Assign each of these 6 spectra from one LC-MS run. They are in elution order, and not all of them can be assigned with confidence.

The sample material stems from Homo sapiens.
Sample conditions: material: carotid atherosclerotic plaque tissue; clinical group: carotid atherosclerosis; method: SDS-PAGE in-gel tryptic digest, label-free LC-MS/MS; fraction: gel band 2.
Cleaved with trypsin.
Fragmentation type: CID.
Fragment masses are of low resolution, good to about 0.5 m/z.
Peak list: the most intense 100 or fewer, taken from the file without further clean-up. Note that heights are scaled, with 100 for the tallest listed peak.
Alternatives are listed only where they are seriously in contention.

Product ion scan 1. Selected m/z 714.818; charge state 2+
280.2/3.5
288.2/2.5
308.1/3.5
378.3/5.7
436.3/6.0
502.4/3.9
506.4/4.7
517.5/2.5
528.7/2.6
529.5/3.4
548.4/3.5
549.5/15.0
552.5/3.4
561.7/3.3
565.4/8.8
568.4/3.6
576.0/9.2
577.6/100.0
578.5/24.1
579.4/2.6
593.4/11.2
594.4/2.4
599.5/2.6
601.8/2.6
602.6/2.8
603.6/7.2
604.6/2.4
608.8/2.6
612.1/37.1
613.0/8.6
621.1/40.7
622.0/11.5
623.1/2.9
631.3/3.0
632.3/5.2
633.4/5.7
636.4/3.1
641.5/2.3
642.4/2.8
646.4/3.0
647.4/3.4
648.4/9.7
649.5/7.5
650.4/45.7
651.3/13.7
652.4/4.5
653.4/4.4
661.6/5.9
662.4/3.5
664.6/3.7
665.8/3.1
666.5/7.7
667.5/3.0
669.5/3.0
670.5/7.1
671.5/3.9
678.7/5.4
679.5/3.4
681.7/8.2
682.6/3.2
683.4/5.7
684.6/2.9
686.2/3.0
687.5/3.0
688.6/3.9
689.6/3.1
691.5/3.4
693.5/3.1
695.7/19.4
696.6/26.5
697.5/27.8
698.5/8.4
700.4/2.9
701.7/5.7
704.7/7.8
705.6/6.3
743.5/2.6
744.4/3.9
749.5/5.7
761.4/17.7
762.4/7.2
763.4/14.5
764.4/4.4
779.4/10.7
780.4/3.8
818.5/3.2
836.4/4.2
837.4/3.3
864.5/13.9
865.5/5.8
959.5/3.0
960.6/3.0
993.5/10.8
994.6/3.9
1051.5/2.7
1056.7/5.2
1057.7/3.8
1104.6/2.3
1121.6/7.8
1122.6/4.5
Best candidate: C(cam)FQETIGSQC(pam)GK
Assignment confidence: 0.75
Next best: anything else, 0.25
Peaks accounted for: 280.2 a2, 308.1 b2, 378.3 y3, 436.3 b3, 506.4 y4, 565.4 b4, 593.4 y5, 594.4 y5 13C, 632.3 y6-H2O, 633.4 y6-NH3, 648.4 b5-H2O, 650.4 y6, 651.3 y6 13C, 761.4 b6-H2O, 763.4 y7, 764.4 y7 13C, 779.4 b6, 780.4 b6 13C, 818.5 b7-H2O, 836.4 b7, 864.5 y8, 865.5 y8 13C, 993.5 y9, 994.6 y9 13C, 1051.5 b9, 1104.6 y10-NH3, 1121.6 y10, 1122.6 y10 13C

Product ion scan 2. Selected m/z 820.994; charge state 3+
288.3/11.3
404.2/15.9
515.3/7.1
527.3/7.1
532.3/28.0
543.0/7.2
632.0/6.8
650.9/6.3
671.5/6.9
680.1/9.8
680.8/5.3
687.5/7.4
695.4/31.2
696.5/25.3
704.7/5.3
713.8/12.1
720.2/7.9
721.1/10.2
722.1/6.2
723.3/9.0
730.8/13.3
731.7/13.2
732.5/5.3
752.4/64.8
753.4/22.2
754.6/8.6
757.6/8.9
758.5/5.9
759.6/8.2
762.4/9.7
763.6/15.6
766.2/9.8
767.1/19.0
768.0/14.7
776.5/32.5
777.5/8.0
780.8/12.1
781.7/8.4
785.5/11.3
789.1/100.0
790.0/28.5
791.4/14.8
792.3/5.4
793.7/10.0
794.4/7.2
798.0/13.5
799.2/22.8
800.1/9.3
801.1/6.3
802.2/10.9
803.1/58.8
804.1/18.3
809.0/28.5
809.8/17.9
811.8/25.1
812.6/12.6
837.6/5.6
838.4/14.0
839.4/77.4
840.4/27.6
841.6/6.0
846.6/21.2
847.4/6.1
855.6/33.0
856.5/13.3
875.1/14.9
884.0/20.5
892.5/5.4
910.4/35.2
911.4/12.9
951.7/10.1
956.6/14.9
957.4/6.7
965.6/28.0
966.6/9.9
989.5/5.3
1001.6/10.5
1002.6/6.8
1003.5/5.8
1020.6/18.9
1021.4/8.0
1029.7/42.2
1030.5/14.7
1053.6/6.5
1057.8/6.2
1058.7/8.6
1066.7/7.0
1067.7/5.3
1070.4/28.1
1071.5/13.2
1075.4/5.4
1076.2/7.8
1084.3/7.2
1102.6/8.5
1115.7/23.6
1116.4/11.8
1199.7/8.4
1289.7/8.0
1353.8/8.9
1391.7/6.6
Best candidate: C(pam)HPGTGVDYTC(cam)EC(cam)ASGYQGDGR
Assignment confidence: 0.70
Next best: anything else, 0.30
Peaks accounted for: 404.2 y4, 515.3 y5-NH3, 532.3 y5, 632.0 b11^2+, 687.5 b12-H2O^2+, 695.4 y6, 723.3 b7, 730.8 y13^2+, 752.4 y7, 753.4 y7 13C, 776.5 b13^2+, 811.8 b14^2+, 838.4 b8, 839.4 y8, 840.4 y8 13C, 846.6 b15-H2O^2+, 855.6 b15^2+, 884.0 b16^2+, 892.5 y9-H2O, 910.4 y9, 911.4 y9 13C, 956.6 b17-H2O^2+, 965.6 b17^2+, 989.5 y18-H2O^2+, 1001.6 b9, 1002.6 b9 13C, 1020.6 b18-H2O^2+, 1029.7 b18^2+, 1070.4 y10, 1071.5 y10 13C, 1075.4 y20^2+, 1102.6 b10, 1115.7 b20^2+, 1391.7 b12

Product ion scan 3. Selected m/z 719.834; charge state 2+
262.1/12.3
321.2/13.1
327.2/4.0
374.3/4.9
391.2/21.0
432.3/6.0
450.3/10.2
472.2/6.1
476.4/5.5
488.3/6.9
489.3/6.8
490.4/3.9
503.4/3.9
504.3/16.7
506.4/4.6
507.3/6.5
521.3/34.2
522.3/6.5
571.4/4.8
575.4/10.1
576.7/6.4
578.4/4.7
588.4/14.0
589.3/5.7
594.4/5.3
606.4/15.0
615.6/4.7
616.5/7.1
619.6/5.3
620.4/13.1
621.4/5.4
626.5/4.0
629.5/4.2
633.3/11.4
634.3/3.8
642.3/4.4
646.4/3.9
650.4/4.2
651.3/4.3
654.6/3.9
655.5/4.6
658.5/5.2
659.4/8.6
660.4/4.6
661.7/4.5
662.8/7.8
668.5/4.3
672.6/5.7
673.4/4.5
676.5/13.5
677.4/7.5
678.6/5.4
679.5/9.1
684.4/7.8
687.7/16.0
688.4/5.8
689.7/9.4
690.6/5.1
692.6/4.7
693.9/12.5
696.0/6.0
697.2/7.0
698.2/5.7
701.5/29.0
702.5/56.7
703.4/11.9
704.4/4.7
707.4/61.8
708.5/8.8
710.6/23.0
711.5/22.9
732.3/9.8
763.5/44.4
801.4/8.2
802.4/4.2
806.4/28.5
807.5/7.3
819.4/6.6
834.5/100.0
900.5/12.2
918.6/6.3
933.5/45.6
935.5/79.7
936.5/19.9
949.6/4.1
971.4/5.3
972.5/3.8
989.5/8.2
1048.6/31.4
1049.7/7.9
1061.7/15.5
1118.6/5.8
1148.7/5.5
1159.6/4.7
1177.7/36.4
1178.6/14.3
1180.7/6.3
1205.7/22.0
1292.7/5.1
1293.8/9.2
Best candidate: NM(ox)EIEVSVAEC(pam)K
Assignment confidence: 0.90
Peaks accounted for: 262.1 b2, 321.2 y2, 374.3 b3-NH3, 391.2 b3, 432.3 y3-H2O, 450.3 y3, 504.3 b4, 521.3 y4, 522.3 y4 13C, 620.4 y5, 621.4 y5 13C, 633.3 b5, 634.3 b5 13C, 662.8 y11^2+, 707.4 y6, 708.5 y6 13C, 732.3 b6, 801.4 b7-H2O, 806.4 y7, 807.5 y7 13C, 819.4 b7, 900.5 b8-H2O, 935.5 y8, 936.5 y8 13C, 971.4 b9-H2O, 989.5 b9, 1048.6 y9, 1049.7 y9 13C, 1118.6 b10, 1159.6 y10-H2O, 1177.7 y10, 1178.6 y10 13C, 1292.7 b11

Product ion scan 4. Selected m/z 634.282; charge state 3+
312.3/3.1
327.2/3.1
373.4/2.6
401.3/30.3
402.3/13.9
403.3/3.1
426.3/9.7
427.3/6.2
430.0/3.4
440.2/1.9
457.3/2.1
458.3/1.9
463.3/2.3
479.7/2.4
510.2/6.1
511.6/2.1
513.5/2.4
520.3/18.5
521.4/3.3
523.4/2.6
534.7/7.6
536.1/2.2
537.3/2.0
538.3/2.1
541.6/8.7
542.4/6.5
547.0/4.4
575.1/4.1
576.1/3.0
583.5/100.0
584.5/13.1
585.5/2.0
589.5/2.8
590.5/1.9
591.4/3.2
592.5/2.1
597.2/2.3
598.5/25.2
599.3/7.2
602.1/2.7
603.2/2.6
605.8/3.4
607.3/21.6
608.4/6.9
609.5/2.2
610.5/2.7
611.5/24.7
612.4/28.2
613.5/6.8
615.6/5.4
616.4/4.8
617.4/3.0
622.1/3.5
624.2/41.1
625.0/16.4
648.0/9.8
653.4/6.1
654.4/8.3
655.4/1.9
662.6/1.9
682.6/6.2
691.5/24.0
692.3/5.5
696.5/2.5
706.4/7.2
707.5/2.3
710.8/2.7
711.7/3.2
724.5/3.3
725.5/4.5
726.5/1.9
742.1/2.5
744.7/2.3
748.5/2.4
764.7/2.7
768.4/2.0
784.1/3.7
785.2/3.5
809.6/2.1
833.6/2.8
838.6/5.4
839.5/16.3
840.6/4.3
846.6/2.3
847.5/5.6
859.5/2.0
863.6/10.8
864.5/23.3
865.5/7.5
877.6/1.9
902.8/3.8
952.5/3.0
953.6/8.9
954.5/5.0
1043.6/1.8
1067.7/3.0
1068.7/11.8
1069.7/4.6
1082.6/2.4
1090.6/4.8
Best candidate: C(pam)DSHDDPALGLVSGQC(cam)R
Assignment confidence: 0.45
Next best: anything else, 0.55
Peaks accounted for: 463.3 y3, 520.3 y4, 521.4 y4 13C, 541.6 b10^2+, 598.5 b11^2+, 607.3 y5, 608.4 y5 13C, 648.0 b12^2+, 691.5 b13^2+, 706.4 y6, 707.5 y6 13C, 1082.6 b10

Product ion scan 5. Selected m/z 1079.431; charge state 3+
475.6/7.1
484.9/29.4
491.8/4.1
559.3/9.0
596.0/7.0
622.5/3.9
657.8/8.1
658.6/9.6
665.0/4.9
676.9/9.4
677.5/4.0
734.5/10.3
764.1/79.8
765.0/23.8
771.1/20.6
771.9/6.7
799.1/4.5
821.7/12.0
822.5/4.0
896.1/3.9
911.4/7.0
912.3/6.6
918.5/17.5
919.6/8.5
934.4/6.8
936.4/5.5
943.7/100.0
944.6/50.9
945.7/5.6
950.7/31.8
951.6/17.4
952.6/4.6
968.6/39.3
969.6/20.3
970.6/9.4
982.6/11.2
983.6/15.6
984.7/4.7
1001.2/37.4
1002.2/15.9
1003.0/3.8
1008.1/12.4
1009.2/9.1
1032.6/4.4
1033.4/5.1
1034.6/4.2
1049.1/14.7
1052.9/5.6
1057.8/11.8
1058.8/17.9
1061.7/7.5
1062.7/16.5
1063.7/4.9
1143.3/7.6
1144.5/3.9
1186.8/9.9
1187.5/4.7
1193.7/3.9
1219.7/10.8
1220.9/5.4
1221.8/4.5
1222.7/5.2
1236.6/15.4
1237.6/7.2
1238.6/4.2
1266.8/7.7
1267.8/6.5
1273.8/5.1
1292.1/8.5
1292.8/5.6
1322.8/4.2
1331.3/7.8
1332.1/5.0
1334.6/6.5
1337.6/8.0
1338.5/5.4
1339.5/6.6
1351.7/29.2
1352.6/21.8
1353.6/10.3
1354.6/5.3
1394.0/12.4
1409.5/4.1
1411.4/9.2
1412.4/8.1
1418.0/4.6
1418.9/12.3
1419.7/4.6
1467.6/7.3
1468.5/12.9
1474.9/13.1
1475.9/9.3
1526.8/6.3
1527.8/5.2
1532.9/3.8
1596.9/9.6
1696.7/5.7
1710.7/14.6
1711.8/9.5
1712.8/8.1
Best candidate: C(cam)QLC(pam)EC(cam)SGNIDPM(ox)DPDAC(cam)DPHTGQC(cam)LR
Assignment confidence: 0.50
Next best: C(cam)QLC(pam)EC(cam)SGNIDP(ox)MDPDAC(cam)DPHTGQC(cam)LR, 0.20; anything else, 0.30
The site of the modification is ambiguous.
Peaks accounted for for the leading candidate: 484.9 y8^2+, 559.3 b4-NH3 or y4-NH3, 657.8 y11^2+, 734.5 y6, 764.1 y13^2+, 821.7 y14^2+, 943.7 y16^2+, 968.6 y8, 969.6 y8 13C, 983.6 y25^3+, 1001.2 y17^2+, 1057.8 y18^2+, 1143.3 y20^2+, 1186.8 y21^2+, 1236.6 b10, 1237.6 b10 13C, 1266.8 y22^2+, 1334.6 b11-NH3, 1351.7 b11, 1352.6 b11 13C, 1474.9 y25^2+, 1526.8 y13, 1527.8 y13 13C, 1710.7 b14, 1711.8 b14 13C

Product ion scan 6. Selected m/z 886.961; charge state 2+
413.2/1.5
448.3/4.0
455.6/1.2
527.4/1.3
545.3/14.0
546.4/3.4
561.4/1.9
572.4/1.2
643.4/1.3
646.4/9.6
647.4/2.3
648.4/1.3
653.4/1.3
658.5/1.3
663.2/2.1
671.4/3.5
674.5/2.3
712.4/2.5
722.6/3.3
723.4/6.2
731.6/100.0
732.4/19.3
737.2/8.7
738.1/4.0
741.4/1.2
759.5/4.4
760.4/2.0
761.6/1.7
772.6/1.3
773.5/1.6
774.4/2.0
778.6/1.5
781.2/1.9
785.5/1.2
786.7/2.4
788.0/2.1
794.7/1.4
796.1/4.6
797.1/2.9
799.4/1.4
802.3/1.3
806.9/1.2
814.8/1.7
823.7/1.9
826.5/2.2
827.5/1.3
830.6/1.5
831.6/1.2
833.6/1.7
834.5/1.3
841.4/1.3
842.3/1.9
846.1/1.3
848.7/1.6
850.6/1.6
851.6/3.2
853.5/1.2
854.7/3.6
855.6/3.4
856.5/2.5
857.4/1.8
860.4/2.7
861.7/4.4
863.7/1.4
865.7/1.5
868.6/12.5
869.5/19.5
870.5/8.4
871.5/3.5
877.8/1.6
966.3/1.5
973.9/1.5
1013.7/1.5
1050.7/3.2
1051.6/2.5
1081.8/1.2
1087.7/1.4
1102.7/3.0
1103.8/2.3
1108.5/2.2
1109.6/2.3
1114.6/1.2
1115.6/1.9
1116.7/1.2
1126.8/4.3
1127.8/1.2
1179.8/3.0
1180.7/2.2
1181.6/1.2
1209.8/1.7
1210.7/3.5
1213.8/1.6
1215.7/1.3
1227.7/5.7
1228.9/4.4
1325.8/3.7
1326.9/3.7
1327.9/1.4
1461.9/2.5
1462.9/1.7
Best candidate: SLNNQIETLLTPEGSR as its M+1 isotope
Assignment confidence: 0.90
Peaks accounted for: 448.3 y4, 545.3 y5, 546.4 y5 13C, 646.4 y6, 647.4 y6 13C, 759.5 y7, 760.4 y7 13C, 1102.7 y10, 1103.8 y10 13C, 1109.6 b10-NH3, 1126.8 b10, 1127.8 b10 13C, 1210.7 b11-NH3, 1227.7 b11, 1228.9 b11 13C, 1325.8 y12-H2O